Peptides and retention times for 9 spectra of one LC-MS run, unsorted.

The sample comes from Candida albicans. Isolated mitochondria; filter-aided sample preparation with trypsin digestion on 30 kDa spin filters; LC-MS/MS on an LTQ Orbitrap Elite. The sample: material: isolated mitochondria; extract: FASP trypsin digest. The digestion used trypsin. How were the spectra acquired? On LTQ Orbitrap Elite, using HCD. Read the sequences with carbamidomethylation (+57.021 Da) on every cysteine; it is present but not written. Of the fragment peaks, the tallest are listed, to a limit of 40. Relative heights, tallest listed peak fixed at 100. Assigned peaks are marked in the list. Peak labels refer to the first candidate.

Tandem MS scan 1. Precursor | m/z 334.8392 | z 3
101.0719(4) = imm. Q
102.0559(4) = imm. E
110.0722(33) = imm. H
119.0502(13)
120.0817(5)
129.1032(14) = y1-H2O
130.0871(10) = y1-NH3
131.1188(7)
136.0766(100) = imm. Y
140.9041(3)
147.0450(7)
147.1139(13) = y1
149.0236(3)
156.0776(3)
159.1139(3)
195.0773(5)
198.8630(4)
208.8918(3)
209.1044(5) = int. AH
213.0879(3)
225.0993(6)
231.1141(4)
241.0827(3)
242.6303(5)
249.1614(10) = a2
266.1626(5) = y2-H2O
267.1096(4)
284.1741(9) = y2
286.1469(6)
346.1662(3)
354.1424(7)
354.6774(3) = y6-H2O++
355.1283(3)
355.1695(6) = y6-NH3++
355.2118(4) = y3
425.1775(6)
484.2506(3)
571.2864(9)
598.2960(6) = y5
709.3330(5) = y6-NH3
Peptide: YLQENAHK 0.95
RT (min): 19.2

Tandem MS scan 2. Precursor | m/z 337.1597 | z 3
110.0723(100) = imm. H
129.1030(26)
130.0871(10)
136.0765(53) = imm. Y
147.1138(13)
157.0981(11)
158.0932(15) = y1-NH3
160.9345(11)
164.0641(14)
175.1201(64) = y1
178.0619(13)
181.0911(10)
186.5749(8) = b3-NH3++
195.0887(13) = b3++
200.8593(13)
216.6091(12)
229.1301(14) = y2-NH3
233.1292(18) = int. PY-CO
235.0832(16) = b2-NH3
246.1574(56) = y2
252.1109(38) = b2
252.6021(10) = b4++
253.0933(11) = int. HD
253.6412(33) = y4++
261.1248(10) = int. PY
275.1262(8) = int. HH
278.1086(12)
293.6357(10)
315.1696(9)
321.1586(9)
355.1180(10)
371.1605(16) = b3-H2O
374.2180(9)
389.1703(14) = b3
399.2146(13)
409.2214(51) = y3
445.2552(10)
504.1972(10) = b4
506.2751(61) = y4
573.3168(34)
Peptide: NHHDPYAR 0.99
RT (min): 16.5

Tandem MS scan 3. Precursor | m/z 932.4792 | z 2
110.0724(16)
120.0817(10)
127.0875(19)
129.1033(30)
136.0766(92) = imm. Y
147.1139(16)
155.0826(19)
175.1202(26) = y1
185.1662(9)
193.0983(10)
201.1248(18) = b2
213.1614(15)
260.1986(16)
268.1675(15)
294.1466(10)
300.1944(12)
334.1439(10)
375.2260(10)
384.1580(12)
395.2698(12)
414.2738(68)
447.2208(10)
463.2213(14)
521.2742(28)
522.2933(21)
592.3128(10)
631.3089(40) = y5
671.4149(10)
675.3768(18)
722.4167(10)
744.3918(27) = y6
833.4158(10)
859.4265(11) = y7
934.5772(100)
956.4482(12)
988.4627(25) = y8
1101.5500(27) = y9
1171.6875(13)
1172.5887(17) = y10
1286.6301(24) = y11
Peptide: LSYTLNAIEDIPETER 0.99
RT (min): 112.5

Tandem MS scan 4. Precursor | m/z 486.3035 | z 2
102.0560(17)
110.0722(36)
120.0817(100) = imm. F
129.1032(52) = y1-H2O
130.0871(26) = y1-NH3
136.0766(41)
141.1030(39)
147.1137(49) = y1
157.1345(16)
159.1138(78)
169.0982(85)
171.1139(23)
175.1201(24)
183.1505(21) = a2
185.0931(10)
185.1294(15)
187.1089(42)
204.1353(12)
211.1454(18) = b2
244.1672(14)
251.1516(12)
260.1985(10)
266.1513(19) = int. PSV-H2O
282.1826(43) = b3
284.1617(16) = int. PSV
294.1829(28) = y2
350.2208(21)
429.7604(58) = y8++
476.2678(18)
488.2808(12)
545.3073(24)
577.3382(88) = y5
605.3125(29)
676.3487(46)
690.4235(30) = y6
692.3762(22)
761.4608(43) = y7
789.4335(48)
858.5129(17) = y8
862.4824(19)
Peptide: LPALPSVFK 0.99
RT (min): 105.6

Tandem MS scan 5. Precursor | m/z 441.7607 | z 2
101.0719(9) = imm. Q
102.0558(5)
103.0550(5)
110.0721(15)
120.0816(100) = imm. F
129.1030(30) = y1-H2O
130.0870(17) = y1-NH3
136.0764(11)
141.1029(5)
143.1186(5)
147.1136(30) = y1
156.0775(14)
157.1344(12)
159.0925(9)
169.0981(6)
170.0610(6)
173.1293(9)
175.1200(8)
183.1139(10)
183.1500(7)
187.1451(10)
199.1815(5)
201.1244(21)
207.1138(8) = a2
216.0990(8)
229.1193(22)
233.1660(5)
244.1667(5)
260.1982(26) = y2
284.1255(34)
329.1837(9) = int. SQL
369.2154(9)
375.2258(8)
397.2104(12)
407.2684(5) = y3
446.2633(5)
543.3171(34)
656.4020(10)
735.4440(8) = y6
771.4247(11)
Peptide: FSQLFIK 0.90; FTNFILK 0.05
More than one peptide fits the precursor and some of the fragments.
RT (min): 75.3

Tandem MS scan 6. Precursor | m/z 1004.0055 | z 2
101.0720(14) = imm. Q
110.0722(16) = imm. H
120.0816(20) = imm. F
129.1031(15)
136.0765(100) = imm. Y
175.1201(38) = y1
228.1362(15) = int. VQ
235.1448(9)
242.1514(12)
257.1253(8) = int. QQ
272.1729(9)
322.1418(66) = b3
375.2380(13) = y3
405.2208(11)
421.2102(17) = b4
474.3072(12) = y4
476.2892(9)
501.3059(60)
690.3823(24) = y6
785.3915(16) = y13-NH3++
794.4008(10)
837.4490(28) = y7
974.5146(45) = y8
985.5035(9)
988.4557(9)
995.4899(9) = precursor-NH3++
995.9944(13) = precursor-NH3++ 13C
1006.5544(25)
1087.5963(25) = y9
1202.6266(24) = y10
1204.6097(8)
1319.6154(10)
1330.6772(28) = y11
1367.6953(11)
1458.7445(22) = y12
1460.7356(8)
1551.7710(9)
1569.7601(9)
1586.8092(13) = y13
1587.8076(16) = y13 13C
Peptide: TGYVQQQDIHFSEVTVR 0.99
RT (min): 75.2

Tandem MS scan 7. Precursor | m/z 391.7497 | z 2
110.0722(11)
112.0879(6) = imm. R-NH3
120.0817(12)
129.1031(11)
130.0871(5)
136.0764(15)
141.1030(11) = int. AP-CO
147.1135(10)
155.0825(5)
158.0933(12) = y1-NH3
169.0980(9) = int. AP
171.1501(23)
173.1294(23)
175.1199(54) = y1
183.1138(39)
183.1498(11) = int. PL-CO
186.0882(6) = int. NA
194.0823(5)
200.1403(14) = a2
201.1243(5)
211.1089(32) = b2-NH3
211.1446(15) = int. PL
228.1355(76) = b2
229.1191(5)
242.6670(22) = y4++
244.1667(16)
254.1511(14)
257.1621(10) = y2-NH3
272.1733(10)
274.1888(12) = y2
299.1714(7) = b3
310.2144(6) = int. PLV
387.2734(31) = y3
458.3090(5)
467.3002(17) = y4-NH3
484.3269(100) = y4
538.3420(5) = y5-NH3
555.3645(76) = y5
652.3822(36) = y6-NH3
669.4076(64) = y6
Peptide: LNAPLVR 0.99
RT (min): 44.6

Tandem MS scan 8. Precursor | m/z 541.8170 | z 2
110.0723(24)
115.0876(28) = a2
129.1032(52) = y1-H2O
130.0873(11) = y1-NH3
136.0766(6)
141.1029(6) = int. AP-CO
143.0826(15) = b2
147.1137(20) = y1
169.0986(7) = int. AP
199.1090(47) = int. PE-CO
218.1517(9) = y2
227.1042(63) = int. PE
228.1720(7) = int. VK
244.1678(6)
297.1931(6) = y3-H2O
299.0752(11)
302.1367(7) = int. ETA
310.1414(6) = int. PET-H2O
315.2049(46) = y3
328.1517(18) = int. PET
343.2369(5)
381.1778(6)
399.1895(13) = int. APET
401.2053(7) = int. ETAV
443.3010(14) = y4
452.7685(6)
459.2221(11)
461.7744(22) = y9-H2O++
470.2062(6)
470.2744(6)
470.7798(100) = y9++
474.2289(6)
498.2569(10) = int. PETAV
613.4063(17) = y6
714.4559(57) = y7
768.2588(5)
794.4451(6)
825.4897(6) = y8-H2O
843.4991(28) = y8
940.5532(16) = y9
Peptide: AAPETAVKPAK 0.99
RT (min): 21.3

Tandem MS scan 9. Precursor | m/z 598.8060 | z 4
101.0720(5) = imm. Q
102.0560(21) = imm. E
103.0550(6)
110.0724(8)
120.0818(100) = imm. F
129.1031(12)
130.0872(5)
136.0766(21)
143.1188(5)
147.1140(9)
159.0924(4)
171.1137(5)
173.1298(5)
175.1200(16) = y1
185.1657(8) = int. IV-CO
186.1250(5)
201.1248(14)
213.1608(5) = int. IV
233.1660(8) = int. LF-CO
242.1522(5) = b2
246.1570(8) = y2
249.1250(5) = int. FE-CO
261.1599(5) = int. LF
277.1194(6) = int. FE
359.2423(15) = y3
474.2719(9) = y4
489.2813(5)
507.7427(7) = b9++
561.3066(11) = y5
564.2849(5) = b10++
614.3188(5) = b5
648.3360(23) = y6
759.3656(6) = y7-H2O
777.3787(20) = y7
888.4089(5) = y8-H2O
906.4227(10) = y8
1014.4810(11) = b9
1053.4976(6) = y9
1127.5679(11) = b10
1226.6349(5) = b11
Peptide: LQKDEVDDAIVLFEESSDLAR 0.99
RT (min): 148.0